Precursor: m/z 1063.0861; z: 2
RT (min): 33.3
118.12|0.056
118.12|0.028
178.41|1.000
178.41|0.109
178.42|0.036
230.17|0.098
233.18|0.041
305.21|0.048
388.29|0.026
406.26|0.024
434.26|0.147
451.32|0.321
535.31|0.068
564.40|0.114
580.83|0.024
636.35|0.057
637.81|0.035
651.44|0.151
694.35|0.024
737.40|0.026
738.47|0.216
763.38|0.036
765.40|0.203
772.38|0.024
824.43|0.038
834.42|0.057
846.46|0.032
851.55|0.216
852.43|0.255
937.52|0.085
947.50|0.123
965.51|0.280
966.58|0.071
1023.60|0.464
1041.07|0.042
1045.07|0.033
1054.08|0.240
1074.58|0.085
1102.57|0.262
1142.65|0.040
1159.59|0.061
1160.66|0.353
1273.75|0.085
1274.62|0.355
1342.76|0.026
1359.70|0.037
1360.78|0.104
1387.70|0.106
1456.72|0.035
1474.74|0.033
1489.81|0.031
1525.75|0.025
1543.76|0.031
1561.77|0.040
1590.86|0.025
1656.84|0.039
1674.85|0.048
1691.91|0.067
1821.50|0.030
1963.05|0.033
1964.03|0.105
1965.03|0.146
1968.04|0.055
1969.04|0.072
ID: (tmtpro)-ETTESLHGDISSLK(tmtpro)
Probability: 99%
Alternative assignments: none
Mods: a TMTpro tag on the N-terminus and a TMTpro tag on K14; Theoretical neutral mass: 2124.1560 Da; Matched intensity: 73%; Cleavages seen: 13 of 13; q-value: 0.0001; Species: Homo sapiens; Neutral mass: 2124.158 Da; Order taken from the database: none
Ions assigned: {"y1 +K(tmtpro)": 451.32, "y2 +L": 564.40, "y3 +S": 651.44, "y4 +S": 738.47, "y5 +I": 851.55, "y6 +D": 966.58, "y7 +G": 1023.60, "y8 +H": 1160.66, "y8++": 580.83, "y9 +L": 1273.75, "y10 +S": 1360.78, "y11 +E": 1489.81, "y12 +T": 1590.86, "y13 +T": 1691.91, "y13++": 846.46, "b1 +(tmtpro)-E": 434.26, "b2 +T": 535.31, "b3 +T": 636.35, "b4 +E": 765.40, "b5 +S": 852.43, "b6 +L": 965.51, "b7 +H": 1102.57, "b8 +G": 1159.59, "b9 +D": 1274.62, "b9++": 637.81, "b10 +I": 1387.70, "b10++": 694.35, "b11 +S": 1474.74, "b12 +S": 1561.77, "b13 +L": 1674.85, "y8-H2O": 1142.65, "y10-H2O": 1342.76, "b5-H2O": 834.42, "b6-H2O": 947.50, "b11-H2O": 1456.72, "b12-H2O": 1543.76, "b12-H2O++": 772.38, "b13-H2O": 1656.84, "a1": 406.26, "a4": 737.40, "a5": 824.43, "a6": 937.52, "a7": 1074.58, "a10": 1359.70, "prec-H2O++": 1054.08, "whole tag": 305.21}

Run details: The sample material stems from Homo sapiens. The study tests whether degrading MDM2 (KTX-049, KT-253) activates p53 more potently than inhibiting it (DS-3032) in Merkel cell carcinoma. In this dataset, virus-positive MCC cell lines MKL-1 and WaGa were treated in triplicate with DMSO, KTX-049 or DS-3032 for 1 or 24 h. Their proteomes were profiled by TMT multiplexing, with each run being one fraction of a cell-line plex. Digest: trypsin. Instrument = Orbitrap Fusion Lumos; fragmentation = HCD.